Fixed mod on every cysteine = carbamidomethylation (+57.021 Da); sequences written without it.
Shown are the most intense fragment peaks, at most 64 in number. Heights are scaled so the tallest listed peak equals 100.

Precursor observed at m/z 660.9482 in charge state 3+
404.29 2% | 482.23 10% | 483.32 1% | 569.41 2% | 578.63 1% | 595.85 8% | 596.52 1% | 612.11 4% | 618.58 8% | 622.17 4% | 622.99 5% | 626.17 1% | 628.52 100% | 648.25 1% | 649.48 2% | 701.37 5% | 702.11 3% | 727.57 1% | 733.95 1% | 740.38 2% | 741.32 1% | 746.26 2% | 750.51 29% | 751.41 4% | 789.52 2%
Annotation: y11++ = 618.58, y13++ = 750.51, b5+ = 482.23, y13-H3PO4++ = 701.37, prec-H3PO4+++ = 628.52, b5+ 13C = 483.32
Proposed sequence: AHGTDPS(+79.97)PPM(+15.99)S(+79.97)PILGATR, probable
Mods: phosphorylation on S7, oxidation on M10 and phosphorylation on S11
Elemental formula: C77H127N23O32P2S
Error: +0.7 ppm
Share of listed intensity explained: 77%
Measured neutral mass: 1979.823 Da

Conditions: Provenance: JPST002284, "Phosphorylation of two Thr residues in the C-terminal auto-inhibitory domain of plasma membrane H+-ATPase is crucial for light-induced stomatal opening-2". Derived from Arabidopsis thaliana. Recorded for this sample: material: guard cell protoplasts; extract: phosphopeptide enrichment (HAMMOC titania). Protein digestion was performed with trypsin. Spectra were acquired on LTQ Orbitrap. Fragments were measured at unit resolution, so match them within 0.5 m/z.